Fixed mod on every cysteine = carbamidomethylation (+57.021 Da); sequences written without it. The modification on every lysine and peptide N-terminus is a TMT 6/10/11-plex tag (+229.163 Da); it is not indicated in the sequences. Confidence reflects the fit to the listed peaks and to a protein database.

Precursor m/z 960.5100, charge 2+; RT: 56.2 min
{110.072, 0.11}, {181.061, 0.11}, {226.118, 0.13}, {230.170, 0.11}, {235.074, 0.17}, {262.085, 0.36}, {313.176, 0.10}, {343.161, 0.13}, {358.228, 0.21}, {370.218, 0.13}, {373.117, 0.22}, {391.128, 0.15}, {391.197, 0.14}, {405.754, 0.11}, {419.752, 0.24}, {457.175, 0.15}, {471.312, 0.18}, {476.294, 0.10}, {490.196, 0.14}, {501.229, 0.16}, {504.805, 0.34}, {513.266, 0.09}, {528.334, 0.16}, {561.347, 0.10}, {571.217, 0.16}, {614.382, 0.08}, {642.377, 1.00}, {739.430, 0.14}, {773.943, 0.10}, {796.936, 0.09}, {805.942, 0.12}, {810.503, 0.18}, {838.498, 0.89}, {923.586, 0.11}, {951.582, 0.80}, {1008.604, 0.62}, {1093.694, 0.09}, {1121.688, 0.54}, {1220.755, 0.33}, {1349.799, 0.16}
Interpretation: QLGNPVIGIVENM[Oxidation]SGF
Confidence: confident, 99%
Could also be: -
Modifications: oxidation on M13
Formula: C82[13C]4H139N20[15N]O26S
Theoretical neutral mass: 1919.0025 Da
Error: +1.5 ppm
Share of listed intensity explained: 77%
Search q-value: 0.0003
Peptide ends: one end was not made by the enzyme
Ion assignments:
{110.072, 0.11} (?), {181.061, 0.11} (?), {226.118, 0.13} (?), {230.170, 0.11} (whole tag), {235.074, 0.17} (int. M[Oxidation]S), {262.085, 0.36} (int. NM[Oxidation]), {313.176, 0.10} (?), {343.161, 0.13} (int. VEN), {358.228, 0.21} (b1+), {370.218, 0.13} (?), {373.117, 0.22} (int. ENM[Oxidation]-H2O), {391.128, 0.15} (int. ENM[Oxidation]), {391.197, 0.14} (?), {405.754, 0.11} (?), {419.752, 0.24} (?), {457.175, 0.15} (y4+), {471.312, 0.18} (b2+), {476.294, 0.10} (?), {490.196, 0.14} (int. VENM[Oxidation]), {501.229, 0.16} (?), {504.805, 0.34} (?), {513.266, 0.09} (?), {528.334, 0.16} (b3+), {561.347, 0.10} (?), {571.217, 0.16} (y5+), {614.382, 0.08} (a4+), {642.377, 1.00} (b4+), {739.430, 0.14} (b5+), {773.943, 0.10} (?), {796.936, 0.09} (?), {805.942, 0.12} (?), {810.503, 0.18} (a6+), {838.498, 0.89} (b6+), {923.586, 0.11} (a7+), {951.582, 0.80} (b7+), {1008.604, 0.62} (b8+), {1093.694, 0.09} (a9+), {1121.688, 0.54} (b9+), {1220.755, 0.33} (b10+), {1349.799, 0.16} (b11+)

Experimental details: Sample organism: Oceanidesulfovibrio marinus. Recorded for this sample: run type: fraction series; strain: CS1; material: cells. Digestion of the proteins employed trypsin. Note that the data were acquired on Q Exactive Plus with HCD fragmentation.